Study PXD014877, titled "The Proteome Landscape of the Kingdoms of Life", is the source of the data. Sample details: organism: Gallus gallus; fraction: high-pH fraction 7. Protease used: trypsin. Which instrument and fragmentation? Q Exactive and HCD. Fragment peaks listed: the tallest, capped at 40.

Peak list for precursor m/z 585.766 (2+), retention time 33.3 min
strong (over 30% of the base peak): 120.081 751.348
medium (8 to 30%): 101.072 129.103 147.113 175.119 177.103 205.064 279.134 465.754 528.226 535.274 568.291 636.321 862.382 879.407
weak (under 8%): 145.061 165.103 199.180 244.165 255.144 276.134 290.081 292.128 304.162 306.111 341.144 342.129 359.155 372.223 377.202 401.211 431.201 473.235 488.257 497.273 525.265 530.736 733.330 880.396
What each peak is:
imm(Q) 101.072
imm(F) 120.081
y1-H2O 129.103
b2 145.061
y1 147.113
internal FQ 276.134
b3 292.128
y3 377.202
y8-H2O²⁺ 431.201
y5 535.274
y6 636.321
y7-H2O 733.330
y7 751.348
y8-NH3 862.382
y8 879.407
Proposed peptide: SGFQDTSATEK - 0.99
Mods: none
Share of listed intensity explained: 56%
Taxon: Gallus gallus
Neutral mass: 1169.517 Da
Residues whose order the peaks leave open: S1-G2, S7-A8, T9-E10